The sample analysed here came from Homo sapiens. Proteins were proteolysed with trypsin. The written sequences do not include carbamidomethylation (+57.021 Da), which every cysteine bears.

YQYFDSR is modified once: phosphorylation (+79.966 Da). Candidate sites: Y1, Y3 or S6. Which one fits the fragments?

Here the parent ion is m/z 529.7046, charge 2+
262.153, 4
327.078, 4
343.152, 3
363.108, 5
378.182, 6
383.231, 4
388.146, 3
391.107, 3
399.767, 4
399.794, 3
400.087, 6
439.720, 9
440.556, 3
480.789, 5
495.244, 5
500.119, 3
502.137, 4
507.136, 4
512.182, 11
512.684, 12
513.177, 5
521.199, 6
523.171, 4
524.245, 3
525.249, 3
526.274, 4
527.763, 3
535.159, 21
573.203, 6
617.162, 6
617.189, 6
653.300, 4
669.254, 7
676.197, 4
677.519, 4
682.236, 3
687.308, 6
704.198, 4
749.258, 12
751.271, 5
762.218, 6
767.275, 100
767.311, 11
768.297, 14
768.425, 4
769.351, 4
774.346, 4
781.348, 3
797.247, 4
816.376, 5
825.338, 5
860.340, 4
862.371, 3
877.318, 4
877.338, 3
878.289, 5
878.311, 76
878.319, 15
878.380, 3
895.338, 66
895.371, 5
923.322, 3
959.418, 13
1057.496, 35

The modification is on Y3: YQY[Phospho]FDSR. Y3 fits y5 at 767.275 and y6 at 895.338; the alternative, Y1, fails to. Localization to Y3 is in line with y2 at 262.153, b3 at 535.159 and b5 at 797.247; localization to S6 is not.

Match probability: 98%
Peaks accounted for: 262.153 y2, 363.108 int. Y[Phospho]F-CO, 391.107 int. Y[Phospho]F, 521.199 parent-NH3++, 524.245 y4, 535.159 b3, 682.236 b4, 749.258 y5-H2O, 767.275 y5, 797.247 b5, 877.318 y6-H2O, 878.311 y6-NH3, 895.338 y6